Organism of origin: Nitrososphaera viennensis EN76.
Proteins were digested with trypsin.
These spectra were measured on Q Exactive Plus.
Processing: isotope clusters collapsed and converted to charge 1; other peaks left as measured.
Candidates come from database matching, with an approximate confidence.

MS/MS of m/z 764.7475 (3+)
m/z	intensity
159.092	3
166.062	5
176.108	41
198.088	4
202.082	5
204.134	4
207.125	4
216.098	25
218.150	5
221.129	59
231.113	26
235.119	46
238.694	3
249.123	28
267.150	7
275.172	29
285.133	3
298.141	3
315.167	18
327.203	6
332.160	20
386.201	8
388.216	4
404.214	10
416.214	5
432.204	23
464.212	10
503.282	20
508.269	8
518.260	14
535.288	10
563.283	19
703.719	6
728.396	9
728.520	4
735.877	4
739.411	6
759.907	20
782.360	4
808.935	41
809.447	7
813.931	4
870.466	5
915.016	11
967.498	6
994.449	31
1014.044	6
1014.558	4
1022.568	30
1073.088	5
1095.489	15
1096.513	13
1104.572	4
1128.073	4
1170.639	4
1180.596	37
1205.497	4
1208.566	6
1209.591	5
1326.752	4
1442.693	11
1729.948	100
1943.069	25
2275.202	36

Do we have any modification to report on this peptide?
No.

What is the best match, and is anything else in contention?
FTTNVLVASVRHPMHVVEAGK 0.99

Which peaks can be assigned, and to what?
1729.948 (y16), 221.129 (a2), 235.119 (internal HP), 808.935 (y15²⁺), 1022.568 (y19²⁺), 275.172 (y3), 249.123 (b2), 231.113 (b2-H2O), 1943.069 (y18), 216.098 (internal TN), 503.282 (y5), 332.160 (b3-H2O), 563.283 (b5), 315.167 (internal TNV), 915.016 (y17²⁺), 404.214 (y4), 464.212 (b4), 535.288 (a5), 386.201 (y4-H2O), 967.498 (y9), 1014.044 (y19-NH3²⁺), 327.203 (internal NVL), 739.411 (y7), 1073.088 (y20²⁺), 416.214 (internal TTNV), 870.466 (y8), 1104.572 (y10), 1014.558 (b10-H2O), 198.088 (internal TN-H2O), 204.134 (y2), 207.125 (internal HP-CO)